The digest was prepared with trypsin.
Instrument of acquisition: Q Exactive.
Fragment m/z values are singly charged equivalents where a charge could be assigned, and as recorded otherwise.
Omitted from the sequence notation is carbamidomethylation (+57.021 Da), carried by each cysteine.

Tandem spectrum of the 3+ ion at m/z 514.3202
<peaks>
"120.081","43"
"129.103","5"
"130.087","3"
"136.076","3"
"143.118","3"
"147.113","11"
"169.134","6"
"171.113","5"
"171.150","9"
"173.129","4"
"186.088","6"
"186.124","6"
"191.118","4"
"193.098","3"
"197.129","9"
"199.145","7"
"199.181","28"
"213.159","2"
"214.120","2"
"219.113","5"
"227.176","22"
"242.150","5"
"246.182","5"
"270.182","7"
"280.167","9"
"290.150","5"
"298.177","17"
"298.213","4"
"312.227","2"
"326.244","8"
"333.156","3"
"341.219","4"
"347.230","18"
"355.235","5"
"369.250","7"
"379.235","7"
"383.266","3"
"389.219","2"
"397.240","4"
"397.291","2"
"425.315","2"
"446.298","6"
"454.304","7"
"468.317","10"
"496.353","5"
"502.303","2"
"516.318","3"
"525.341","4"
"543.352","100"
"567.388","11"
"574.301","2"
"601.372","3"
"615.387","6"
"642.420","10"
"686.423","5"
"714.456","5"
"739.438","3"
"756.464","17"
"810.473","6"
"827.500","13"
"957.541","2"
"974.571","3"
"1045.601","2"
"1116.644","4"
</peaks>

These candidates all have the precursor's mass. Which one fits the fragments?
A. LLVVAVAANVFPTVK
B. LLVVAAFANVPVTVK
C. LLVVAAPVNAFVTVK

Option B. The matched b and y ions number 9 for A, 17 for B and 12 for C.

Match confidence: 99%
Peaks accounted for:
m/z 120.081: imm F
m/z 129.103: y1-H2O+
m/z 130.087: y1-NH3+
m/z 143.118: internal VA-CO
m/z 147.113: y1+
m/z 169.134: internal VP-CO
m/z 171.113: internal VA
m/z 171.150: internal VV-CO
m/z 186.088: internal AN
m/z 186.124: internal NV-CO
m/z 191.118: internal AF-CO
m/z 197.129: internal VP
m/z 199.145: internal VV
m/z 199.181: a2+
m/z 213.159: internal LV
m/z 214.120: internal NV
m/z 219.113: internal AF
m/z 227.176: b2+
m/z 242.150: internal VAA
m/z 246.182: y2+
m/z 270.182: internal VVA
m/z 280.167: internal PVT-H2O
m/z 290.150: internal AAF
m/z 298.177: internal PVT
m/z 312.227: internal LVV
m/z 326.244: b3+
m/z 333.156: internal FAN
m/z 341.219: internal VVAA
m/z 347.230: y3+
m/z 383.266: internal LVVA
m/z 389.219: internal VAAF
m/z 425.315: b4+
m/z 446.298: y4+
m/z 496.353: b5+
m/z 525.341: y5-H2O+
m/z 543.352: y5+
m/z 567.388: b6+
m/z 642.420: y6+
m/z 714.456: b7+
m/z 739.438: y7-NH3+
m/z 756.464: y7+
m/z 810.473: y8-NH3+
m/z 827.500: y8+
m/z 957.541: y9-NH3+
m/z 974.571: y9+
m/z 1045.601: y10+
m/z 1116.644: y11+